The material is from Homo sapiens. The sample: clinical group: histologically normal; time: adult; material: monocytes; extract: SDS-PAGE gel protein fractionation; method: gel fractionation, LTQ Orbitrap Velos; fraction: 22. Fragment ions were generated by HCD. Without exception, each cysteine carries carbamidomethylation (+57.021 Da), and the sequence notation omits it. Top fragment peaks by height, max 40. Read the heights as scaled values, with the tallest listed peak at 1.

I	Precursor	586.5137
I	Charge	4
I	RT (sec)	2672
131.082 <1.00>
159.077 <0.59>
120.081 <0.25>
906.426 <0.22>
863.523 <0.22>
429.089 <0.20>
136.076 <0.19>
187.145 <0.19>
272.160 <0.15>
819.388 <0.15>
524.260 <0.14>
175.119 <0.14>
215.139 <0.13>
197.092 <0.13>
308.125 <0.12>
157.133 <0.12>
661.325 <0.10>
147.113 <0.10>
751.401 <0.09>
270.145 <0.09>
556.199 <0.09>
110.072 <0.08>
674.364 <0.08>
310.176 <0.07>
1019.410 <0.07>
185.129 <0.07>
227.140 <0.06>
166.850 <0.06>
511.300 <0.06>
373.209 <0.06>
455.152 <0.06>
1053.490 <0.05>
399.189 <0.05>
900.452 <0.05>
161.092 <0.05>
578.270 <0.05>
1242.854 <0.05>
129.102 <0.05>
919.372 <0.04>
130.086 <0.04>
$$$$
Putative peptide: SALTSDN(deam)HGATYAFSGTHYWR
Certainty: medium
Also possible: SALTSDNHGATYAFSGTHYWR at M+1 [very low]
Protein: Hemopexin (HPX, P02790) | Residues: 264-284
Fragment annotation for the leading candidate: 110.072 [immonium H] | 120.081 [immonium F] | 131.082 [a2] | 136.076 [immonium Y] | 157.133 [internal AL-28] | 159.077 [b2] | 175.119 [y1] | 185.129 [internal AL] | 187.145 [internal LT-28] | 215.139 [internal LT] | 272.160 [b3] | 373.209 [b4] | 455.152 [internal SDN(deam)H] | 524.260 [y3] | 661.325 [y4] | 819.388 [y6] | 906.426 [y7] | 1053.490 [y8]